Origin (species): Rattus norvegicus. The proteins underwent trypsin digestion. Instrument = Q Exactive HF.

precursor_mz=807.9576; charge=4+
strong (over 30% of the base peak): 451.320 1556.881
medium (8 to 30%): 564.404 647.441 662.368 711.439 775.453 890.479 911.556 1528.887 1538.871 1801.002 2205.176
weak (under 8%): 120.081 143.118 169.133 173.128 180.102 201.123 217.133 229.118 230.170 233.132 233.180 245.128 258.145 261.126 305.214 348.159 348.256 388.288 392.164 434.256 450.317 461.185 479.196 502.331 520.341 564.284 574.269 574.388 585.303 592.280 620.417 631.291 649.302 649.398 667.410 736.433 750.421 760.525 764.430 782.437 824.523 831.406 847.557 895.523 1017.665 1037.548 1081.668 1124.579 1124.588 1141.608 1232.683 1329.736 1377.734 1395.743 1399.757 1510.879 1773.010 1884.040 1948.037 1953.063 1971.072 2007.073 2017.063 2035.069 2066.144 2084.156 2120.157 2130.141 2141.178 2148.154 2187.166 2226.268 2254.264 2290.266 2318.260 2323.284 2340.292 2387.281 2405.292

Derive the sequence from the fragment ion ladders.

Precursor m/z 807.9576 at 4+ works out to 3227.801 Da neutral mass.

y ions: C-terminus first, starting mass water plus a proton (19.018):
y1 451.320: +432.302 = K(+304.21)
y2 564.404: +113.084 = L/I
y3 711.439: +147.035 = M(+15.99)
y4 824.523: +113.084 = L/I
y5 911.556: +87.033 = S
y7 1081.668: +170.112 = possibly A + V, or G + L/I
The gap from the last y ion to the whole peptide (MH+) is 2147.14, which corresponds to a gap, not read here

b series, read from the N-terminus, starting from a proton (1.007):
b1 434.256: +433.249 = E with the terminal +304.21
b3 662.368: +228.112 = possibly D + L/I, or E + V, or M + P
b4 775.453: +113.085 = L/I
b5 890.479: +115.026 = D
b6 1037.548: +147.069 = F
b7 1124.579: +87.031 = S
b8 1556.881: +432.302 = K(+304.21)
b10 1801.002: +244.121 = possibly F + P, or L/I + M
b11 1948.037: +147.035 = M(+15.99)
b12 2035.069: +87.032 = S
b13 2148.154: +113.085 = L/I
b14 2205.176: +57.022 = G
b15 2318.260: +113.084 = L/I
b16 2405.292: +87.032 = S

Putting the steps together: (tmtpro)-E[gap 228.112]LDFSK(tmtpro)[gap 244.121]M(ox)SLGLSLM(ox)LK(tmtpro). This is not a full sequence. Each L may be isoleucine.

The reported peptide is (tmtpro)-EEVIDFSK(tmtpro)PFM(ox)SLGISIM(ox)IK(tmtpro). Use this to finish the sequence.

228.112 = EV (calculated 228.111)
244.121 = PF (calculated 244.121)
The peptide's calculated mass is 3227.801 Da.

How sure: 99%
Peak labels: 120.081 [F immonium]; 173.128 [int. SL-28]; 201.123 [int. SL]; 217.133 [int. PF-28]; 229.118 [int. EV]; 233.132 [int. IM(ox)-28]; 245.128 [int. PF]; 258.145 [int. SLG]; 261.126 [int. IM(ox)]; 305.214 [intact tag]; 348.159 [int. M(ox)SL]; 392.164 [int. PFM(ox)]; 434.256 [b1]; 451.320 [y1]; 479.196 [int. PFM(ox)S]; 502.331 [int. SK(tmtpro)-18]; 520.341 [int. SK(tmtpro)]; 564.404 [y2]; 592.280 [int. PFM(ox)SL]; 647.441 [y3-64]; 649.302 [int. PFM(ox)SLG]; 649.398 [int. FSK(tmtpro)-18]; 662.368 [b3]; 667.410 [int. FSK(tmtpro)]; 711.439 [y3]; 760.525 [y4-64]; 775.453 [b4]; 782.437 [int. DFSK(tmtpro)]; 824.523 [y4]; 847.557 [y5-64]; 890.479 [b5]; 911.556 [y5]; 1017.665 [y7-64]; 1037.548 [b6]; 1081.668 [y7]; 1124.579 [b7]; 1528.887 [a8]; 1538.871 [b8-18]; 1556.881 [b8]; 1773.010 [a10]; 1801.002 [b10]; 1884.040 [b11-64]; 1948.037 [b11]; 1971.072 [b12-64]; 2007.073 [a12]; 2017.063 [b12-18]; 2035.069 [b12]; 2084.156 [b13-64]; 2120.157 [a13]; 2130.141 [b13-18]; 2141.178 [b14-64]; 2148.154 [b13]; 2187.166 [b14-18]; 2205.176 [b14]; 2254.264 [b15-64]; 2290.266 [a15]; 2318.260 [b15]; 2387.281 [b16-18]; 2405.292 [b16]